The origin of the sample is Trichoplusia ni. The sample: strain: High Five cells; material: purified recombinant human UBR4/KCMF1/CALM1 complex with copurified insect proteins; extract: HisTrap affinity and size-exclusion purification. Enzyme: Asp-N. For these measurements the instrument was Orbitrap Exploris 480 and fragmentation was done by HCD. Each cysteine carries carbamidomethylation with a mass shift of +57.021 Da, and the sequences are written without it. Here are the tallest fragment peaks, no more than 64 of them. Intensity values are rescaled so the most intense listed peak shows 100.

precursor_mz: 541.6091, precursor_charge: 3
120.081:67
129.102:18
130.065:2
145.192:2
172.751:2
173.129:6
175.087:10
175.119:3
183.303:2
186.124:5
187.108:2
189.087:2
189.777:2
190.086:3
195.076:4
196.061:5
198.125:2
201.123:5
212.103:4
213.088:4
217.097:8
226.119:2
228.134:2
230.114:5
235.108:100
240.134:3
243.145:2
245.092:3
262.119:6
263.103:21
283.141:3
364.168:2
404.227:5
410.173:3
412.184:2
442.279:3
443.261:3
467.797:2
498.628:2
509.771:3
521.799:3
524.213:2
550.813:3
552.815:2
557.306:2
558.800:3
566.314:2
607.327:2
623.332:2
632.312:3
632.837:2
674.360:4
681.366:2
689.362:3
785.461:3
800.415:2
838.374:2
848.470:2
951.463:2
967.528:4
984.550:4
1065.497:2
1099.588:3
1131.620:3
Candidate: DFFNGKELNKSINP - 0.99
Monoisotopic mass: 1621.8100 Da
Precursor mass error: -2.8 ppm
Cleavages seen: 8 of 13
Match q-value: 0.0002
Measured neutral mass: 1621.805 Da
Stretches of unproven order: D1-F2, K6-E7, K10-I12, N13-P14
Explained peaks: 230.114: y2, 785.461: y7, 521.799: y9++, 607.327: y11++, 263.103: b2, 410.173: b3, 524.213: b4, 838.374: b7, 951.463: b8, 1065.497: b9, 212.103: y2-H2O, 213.088: y2-NH3, 245.092: b2-H2O, 632.312: b11-NH3++, 235.108: a2, 173.129: int(SI-CO), 186.124: int(GK), 201.123: int(SI), 228.134: int(LN), 243.145: int(NK), 262.119: int(FN), 443.261: int(LNKS), 120.081: F immonium